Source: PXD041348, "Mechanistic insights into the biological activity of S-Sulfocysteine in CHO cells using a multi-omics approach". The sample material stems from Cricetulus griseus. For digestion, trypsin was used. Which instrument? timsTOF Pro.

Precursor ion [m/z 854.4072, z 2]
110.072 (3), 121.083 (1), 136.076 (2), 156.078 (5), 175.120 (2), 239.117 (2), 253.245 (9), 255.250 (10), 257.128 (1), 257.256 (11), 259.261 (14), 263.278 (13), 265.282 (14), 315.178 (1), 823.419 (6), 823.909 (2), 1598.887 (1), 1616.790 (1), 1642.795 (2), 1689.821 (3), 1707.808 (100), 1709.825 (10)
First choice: [TMTpro]-ASENSYFC[Carbamidomethyl]QAAR
P(correct): 0.60
Alternatives: n/a
Ion assignments:
136.076: imm Y
175.120: y1+
1707.808: precursor+